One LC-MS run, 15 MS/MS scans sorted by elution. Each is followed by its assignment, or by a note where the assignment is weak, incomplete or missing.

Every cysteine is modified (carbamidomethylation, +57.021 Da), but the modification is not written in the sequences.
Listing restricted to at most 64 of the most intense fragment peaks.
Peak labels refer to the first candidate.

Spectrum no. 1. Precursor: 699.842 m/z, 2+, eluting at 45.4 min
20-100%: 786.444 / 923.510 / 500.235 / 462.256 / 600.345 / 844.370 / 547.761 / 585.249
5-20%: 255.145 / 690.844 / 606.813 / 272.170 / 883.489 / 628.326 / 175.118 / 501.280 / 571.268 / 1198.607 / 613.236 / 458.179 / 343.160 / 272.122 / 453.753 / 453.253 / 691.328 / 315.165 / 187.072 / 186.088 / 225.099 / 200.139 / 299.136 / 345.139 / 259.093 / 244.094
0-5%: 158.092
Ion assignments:
ion	m/z
y1	175.118
y2	272.170
y4	501.280
y5	600.345
y7	786.444
y8	923.510
y8++	462.256
y11++	606.813
b2	187.072
b3	244.094
b4	345.139
b6	613.236
b10++	500.235
y1-NH3	158.092
y2-NH3	255.145
y8-H2O++	453.253
b5-H2O	458.179
parent-H2O++	690.844
parent-NH3++	691.328
internal-HS	225.099
y8-H2O++ M+1	453.753
Sequences that fit:
#1 ADGTMHSVVTQPR	99%

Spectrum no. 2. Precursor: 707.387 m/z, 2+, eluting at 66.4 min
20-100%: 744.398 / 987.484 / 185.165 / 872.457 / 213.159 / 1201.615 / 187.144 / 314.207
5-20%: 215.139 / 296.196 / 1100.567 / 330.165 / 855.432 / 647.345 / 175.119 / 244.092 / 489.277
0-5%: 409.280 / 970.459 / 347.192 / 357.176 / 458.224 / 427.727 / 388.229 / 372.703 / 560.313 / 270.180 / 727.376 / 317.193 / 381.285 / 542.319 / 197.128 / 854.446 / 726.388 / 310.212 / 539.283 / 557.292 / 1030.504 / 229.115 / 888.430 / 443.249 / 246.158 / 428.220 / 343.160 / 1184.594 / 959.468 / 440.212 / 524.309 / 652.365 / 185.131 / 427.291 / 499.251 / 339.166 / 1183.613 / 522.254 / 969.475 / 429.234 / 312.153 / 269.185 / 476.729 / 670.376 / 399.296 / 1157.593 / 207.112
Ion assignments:
ion	m/z
y1	175.119
y2	246.158
y3	317.193
y4	388.229
y5	489.277
y6	560.313
y7	647.345
y8	744.398
y8++	372.703
y9	872.457
y10	987.484
y11	1100.567
y12	1201.615
b2	213.159
b3	314.207
b4	427.291
b5	542.319
b6	670.376
y8-H2O	726.388
y8-NH3	727.376
y9-NH3	855.432
y9-H2O++	427.727
y9-NH3++	428.220
y10-H2O	969.475
y10-NH3	970.459
y12-H2O	1183.613
y12-NH3	1184.594
b3-H2O	296.196
b4-H2O	409.280
b5-H2O	524.309
b6-H2O	652.365
a2	185.165
a4	399.296
internal-IT-CO	187.144
internal-IT-H2O	197.128
internal-IT	215.139
internal-DQ	244.092
internal-TLD-H2O	312.153
internal-TLD	330.165
internal-LDQ	357.176
internal-ITLD	443.249
internal-TLDQ	458.224
internal-PSATAA	499.251
Sequences that fit:
#1 VITLDQPSATAAAR	99%

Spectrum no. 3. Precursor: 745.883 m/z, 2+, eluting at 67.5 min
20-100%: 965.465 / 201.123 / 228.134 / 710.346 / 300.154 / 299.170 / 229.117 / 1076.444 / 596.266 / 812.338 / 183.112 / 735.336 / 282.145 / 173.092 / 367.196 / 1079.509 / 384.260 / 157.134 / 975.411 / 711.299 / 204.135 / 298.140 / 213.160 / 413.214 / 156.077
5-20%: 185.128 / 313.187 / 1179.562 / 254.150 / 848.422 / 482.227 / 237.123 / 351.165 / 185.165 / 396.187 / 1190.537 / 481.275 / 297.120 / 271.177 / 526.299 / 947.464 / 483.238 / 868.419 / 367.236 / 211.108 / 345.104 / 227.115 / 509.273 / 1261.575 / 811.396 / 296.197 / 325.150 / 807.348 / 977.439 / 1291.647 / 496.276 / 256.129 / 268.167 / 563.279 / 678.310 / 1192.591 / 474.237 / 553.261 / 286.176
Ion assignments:
ion	m/z
y1	156.077
y2	227.115
y4	413.214
y7	710.346
y8	811.396
y9	868.419
y10	965.465
y10++	483.238
y11	1079.509
y12	1192.591
b3	228.134
b4	299.170
b6	526.299
y10-H2O	947.464
y10-H2O++	474.237
b6-NH3	509.273
a4	271.177
internal-PGT	256.129
internal-PAE	298.140
internal-PGTPAE	553.261
Sequences that fit:
#1 AGVALNPGTPAESVAH	99%

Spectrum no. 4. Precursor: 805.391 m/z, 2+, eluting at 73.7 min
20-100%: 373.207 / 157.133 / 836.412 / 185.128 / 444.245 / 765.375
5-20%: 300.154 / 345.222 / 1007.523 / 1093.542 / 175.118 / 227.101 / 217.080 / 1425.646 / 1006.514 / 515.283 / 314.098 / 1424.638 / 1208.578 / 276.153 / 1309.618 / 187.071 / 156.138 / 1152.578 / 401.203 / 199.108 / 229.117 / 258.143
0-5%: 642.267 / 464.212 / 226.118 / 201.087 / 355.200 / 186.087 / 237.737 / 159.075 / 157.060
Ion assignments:
ion	m/z
y2	276.153
y3	373.207
y4	444.245
y5	515.283
y7	765.375
y8	836.412
y10	1006.514
y11	1093.542
y12	1208.578
y13	1309.618
y14	1424.638
b2	185.128
b3	300.154
b4	401.203
y2-H2O	258.143
y3-H2O	355.200
b7-H2O	642.267
a2	157.133
internal-AS	159.075
internal-PE-CO	199.108
internal-DT	217.080
internal-PE	227.101
internal-LD	229.117
y10 M+1	1007.523
y14 M+1	1425.646
Sequences that fit:
#1 ALDTDSGIASYAAPEK isolated at M+1	99%

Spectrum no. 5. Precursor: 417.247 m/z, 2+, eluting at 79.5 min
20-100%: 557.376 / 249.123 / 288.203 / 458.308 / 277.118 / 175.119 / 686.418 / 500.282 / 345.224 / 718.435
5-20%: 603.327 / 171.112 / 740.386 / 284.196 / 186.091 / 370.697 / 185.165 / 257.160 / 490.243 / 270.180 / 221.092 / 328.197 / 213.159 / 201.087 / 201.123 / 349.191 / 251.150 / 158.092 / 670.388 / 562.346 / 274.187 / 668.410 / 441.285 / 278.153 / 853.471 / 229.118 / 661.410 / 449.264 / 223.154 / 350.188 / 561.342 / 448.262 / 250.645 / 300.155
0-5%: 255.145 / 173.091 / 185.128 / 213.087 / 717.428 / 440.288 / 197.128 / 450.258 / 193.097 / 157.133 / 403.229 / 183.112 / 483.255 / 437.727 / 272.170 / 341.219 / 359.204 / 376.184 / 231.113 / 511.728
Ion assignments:
ion	m/z
y1	175.119
y2	274.187
y3	345.224
y4	458.308
y5	557.376
y6	686.418
b2	277.118
b3	376.184
y1-NH3	158.092
y2-NH3	257.160
y3-NH3	328.197
y4-NH3	441.285
y6-H2O	668.410
a2	249.123
internal-LA-CO	157.133
internal-AV	171.112
internal-LA	185.128
internal-VL-CO	185.165
internal-EV-CO	201.123
internal-VL	213.159
internal-EV	229.118
internal-VLA	284.196
Sequences that fit:
#1 FEVLAVR	99%

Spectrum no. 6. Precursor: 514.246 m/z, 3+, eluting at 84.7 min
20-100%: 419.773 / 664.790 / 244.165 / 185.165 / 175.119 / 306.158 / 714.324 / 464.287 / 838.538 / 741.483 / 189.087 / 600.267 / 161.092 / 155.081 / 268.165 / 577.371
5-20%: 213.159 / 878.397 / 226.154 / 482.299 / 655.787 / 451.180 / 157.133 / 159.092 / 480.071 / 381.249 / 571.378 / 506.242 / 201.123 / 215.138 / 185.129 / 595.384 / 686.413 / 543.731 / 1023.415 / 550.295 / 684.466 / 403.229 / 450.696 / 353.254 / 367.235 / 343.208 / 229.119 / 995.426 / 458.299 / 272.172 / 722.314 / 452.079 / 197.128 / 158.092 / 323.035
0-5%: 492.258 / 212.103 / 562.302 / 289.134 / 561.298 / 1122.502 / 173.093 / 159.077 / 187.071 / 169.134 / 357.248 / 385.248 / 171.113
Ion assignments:
ion	m/z
y1	175.119
y2	306.158
y4	506.242
y6	722.314
y8	878.397
y10++	543.731
y11++	600.267
y12++	664.790
y13++	714.324
b2	213.159
y1-NH3	158.092
y2-NH3	289.134
y12-H2O++	655.787
a2	185.165
internal-ELAD[Cation:Na]	451.180
Sequences that fit:
#1 IVELADGVSEAEMR, carrying a sodium ion in place of a proton (+21.982 Da) at an undetermined site	90%

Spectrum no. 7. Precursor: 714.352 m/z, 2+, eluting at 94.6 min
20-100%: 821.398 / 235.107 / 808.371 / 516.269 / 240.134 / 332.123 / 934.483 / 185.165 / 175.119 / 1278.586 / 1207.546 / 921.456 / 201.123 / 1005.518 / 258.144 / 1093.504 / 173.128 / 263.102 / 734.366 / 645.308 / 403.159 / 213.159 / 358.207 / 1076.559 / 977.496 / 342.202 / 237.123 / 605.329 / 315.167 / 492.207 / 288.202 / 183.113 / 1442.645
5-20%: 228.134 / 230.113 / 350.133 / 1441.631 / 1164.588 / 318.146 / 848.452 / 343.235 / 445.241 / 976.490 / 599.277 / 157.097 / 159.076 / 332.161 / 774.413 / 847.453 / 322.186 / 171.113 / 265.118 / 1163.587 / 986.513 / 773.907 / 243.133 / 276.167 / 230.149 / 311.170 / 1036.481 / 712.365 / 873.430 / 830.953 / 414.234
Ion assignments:
ion	m/z
y1	175.119
y2	288.202
y5	605.329
y6	734.366
y7	821.398
y8	934.483
y9	1005.518
y10	1076.559
y11	1163.587
b2	263.102
b3	350.133
b5	492.207
b3-H2O	332.123
b4-H2O	403.159
a2	235.107
internal-SAA	230.113
y11 M+1	1164.588
Sequences that fit:
#1 DFSAAISETSELR isolated at M+2	99%

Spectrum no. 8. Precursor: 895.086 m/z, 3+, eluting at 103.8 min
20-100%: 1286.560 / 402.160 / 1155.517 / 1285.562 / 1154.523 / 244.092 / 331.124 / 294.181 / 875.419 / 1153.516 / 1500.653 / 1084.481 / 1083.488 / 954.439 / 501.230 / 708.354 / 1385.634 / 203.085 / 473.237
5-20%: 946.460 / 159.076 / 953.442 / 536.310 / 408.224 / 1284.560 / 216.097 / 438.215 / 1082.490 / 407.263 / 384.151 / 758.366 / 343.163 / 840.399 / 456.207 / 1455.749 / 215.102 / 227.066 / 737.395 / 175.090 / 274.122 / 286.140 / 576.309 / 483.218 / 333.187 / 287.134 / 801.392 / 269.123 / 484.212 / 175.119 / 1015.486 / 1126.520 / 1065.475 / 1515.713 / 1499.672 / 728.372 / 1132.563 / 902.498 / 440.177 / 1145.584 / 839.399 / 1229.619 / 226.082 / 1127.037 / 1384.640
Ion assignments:
ion	m/z
y1	175.119
y3	333.187
y5	576.309
y8	875.419
y8++	438.215
y9	946.460
y11	1132.563
b2	203.085
b3	274.122
y4-NH3++	216.097
a2	175.090
Sequences that fit:
#1 MAASAADVINLDLEDSVAPSDKDSAR, carrying a sodium ion in place of a proton (+21.982 Da) at an undetermined site	40%

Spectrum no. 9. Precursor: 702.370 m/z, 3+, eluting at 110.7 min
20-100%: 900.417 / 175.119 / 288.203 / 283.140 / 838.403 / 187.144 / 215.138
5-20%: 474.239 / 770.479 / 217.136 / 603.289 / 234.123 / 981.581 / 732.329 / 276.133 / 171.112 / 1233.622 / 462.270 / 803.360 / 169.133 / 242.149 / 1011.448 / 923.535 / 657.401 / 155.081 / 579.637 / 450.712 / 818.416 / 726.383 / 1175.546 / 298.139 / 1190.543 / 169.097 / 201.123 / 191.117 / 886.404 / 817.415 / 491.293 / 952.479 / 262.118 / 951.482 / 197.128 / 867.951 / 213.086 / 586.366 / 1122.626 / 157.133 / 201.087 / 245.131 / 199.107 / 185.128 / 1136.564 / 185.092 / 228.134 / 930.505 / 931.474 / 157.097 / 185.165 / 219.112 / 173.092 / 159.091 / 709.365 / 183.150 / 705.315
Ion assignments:
ion	m/z
y1	175.119
y2	288.203
y7	838.403
y8	951.482
y10	1136.564
y11	1233.622
y17++	931.474
b2	242.149
y8 M+1	952.479
Sequences that fit:
#1 QLMLSSPIPGQIGQSYDLR isolated at M+2	85%

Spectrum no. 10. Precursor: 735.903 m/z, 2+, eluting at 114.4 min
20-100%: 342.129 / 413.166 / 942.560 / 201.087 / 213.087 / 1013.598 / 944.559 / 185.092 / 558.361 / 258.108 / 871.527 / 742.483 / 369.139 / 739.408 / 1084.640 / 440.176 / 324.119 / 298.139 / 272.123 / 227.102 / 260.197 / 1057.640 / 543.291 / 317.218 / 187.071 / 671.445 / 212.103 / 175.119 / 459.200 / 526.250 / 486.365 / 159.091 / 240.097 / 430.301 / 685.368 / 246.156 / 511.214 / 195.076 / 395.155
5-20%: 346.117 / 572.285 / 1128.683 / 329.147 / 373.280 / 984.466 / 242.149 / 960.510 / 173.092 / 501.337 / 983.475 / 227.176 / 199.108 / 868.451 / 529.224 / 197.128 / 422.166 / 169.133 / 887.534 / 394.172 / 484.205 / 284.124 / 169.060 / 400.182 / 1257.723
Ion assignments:
ion	m/z
y2	260.197
y3	373.280
y4	486.365
y7	887.534
y8	944.559
y9	1057.640
y10	1128.683
y11	1257.723
b2	213.087
b3	342.129
b4	413.166
b5	526.250
b2-H2O	195.076
b3-H2O	324.119
b4-H2O	395.155
a2	185.092
internal-ALG	242.149
internal-PEA	298.139
internal-GCQ	346.117
internal-LGCQ	459.200
Sequences that fit:
#1 DPEALGCQILLLK isolated at M+1	99%

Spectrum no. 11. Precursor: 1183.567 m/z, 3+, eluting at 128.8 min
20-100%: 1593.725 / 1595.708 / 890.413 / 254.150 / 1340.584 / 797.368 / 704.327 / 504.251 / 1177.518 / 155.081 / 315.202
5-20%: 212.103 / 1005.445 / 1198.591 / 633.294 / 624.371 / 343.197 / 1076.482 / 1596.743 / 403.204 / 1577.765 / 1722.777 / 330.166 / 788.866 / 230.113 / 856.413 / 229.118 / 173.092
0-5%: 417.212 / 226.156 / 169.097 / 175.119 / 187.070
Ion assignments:
ion	m/z
y1	175.119
y4	403.204
y5	504.251
y6	633.294
y7	704.327
y8	890.413
y9	1005.445
y10	1076.482
y11	1177.518
y12	1340.584
y15	1593.725
y15++	797.368
b2	173.092
b3	230.113
b4	343.197
b7	624.371
b13	1198.591
b2-H2O	155.081
b3-H2O	212.103
a4	315.202
internal-PA	169.097
internal-DA	187.070
internal-ID	229.118
internal-PGV	254.150
internal-TID	330.166
internal-PGVY	417.212
Sequences that fit:
#1 ATGLPALSDDSGITIDALDGAPGVYTADWAETGNGR isolated at M+1	90%

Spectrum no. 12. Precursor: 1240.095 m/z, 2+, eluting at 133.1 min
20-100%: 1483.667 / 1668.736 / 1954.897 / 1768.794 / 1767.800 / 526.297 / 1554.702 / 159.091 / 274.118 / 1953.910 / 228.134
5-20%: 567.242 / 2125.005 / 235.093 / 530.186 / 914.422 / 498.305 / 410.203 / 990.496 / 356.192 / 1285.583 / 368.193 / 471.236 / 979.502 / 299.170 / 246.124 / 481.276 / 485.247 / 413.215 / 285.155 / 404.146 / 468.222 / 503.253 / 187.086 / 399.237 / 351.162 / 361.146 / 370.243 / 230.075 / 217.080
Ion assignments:
ion	m/z
y4	530.186
y8	914.422
y14	1483.667
y15	1554.702
y16	1668.736
y17	1767.800
y18	1953.910
b3	228.134
b4	356.192
b5	413.215
b6	526.297
b10-NH3	979.502
a6	498.305
internal-ND	230.075
internal-SW-CO	246.124
internal-SW	274.118
internal-GVQ	285.155
internal-QGL	299.170
internal-LWV	399.237
internal-WVNA	471.236
internal-QGLW	485.247
immonium W	159.091
y17 M+1	1768.794
Sequences that fit:
#1 AGVQGLWVNAPTAANDLSAISWSE plus a sodium ion in place of a proton (+21.982 Da), site not determined	40%

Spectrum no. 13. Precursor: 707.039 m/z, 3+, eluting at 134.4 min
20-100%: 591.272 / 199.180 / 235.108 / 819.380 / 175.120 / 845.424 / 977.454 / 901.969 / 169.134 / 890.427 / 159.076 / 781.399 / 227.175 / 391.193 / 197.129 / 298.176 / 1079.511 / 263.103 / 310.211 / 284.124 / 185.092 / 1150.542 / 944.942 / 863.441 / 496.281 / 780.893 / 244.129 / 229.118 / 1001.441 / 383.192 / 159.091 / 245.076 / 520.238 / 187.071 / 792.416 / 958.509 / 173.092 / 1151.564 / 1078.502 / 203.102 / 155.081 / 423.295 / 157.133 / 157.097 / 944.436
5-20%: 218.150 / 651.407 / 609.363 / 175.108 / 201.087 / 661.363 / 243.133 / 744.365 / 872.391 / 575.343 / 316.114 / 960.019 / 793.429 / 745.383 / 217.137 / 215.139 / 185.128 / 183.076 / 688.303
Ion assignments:
ion	m/z
y1	175.120
y4	575.343
y12++	745.383
y14++	845.424
y15++	901.969
y16++	958.509
b2	203.102
b2-H2O	185.092
b3-H2O	298.176
a2	175.108
Sequences that fit:
#1 TTLIEAMINQELGEPFRR isolated at M+1	90%

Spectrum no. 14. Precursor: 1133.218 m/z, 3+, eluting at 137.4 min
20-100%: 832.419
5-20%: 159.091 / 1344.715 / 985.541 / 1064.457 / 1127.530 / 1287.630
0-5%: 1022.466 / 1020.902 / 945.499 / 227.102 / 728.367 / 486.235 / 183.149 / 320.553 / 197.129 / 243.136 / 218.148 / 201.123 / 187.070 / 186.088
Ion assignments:
ion	m/z
y2	218.148
y7	832.419
y8	945.499
b12	1064.457
y2-NH3	201.123
internal-NA	186.088
internal-AD	187.070
internal-GELW	486.235
immonium W	159.091
Sequences that fit:
#1 GGGSNIADSYAAVENGELWLVNAYIPPYEQAK isolated at M+1	50%
#2 GGGSNIADSYAAVEN[Deamidated]GELWLVNAYIPPYEQAK	5%

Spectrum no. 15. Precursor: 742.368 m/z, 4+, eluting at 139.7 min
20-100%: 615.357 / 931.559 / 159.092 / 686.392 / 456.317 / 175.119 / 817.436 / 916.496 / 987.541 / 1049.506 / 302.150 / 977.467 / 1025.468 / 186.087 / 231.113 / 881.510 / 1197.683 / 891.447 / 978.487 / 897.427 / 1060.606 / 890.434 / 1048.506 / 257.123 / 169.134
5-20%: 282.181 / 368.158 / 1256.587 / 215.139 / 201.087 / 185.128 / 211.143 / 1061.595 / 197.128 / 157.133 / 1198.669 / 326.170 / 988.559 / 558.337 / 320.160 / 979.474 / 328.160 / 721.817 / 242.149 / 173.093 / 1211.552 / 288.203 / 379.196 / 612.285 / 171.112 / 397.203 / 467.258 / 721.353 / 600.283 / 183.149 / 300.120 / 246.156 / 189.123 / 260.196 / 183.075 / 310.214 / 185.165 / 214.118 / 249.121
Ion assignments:
ion	m/z
y1	175.119
y2	288.203
y5	558.337
y6	615.357
y7	686.392
y8	817.436
y9	916.496
y10	987.541
y12	1197.683
b2	201.087
b2-H2O	183.075
b4-H2O	368.158
a2	173.093
internal-AGG	186.087
internal-AAA	214.118
internal-VAA	242.149
internal-AGQ	257.123
internal-PLA	282.181
internal-PVE	326.170
internal-AAAN	328.160
immonium W	159.092
Sequences that fit:
#1 EAGQPVEAEN[Deamidated]WMVAAANPLAVMAGGNVLR	45%
#2 EAGQPVEAENWMVAAAN[Deamidated]PLAVMAGGNVLR	35%
#3 EAGQPVEAENWMVAAANPLAVMAGGNVLR isolated at M+1	5%

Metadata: Organisms in this study: Alteromonas macleodii and Ruegeria pomeroyi DSS-3. Sample conditions: strain: DSS-3; material: cells; medium: acetate. Proteins were digested with trypsin. Instrument used: Orbitrap Fusion.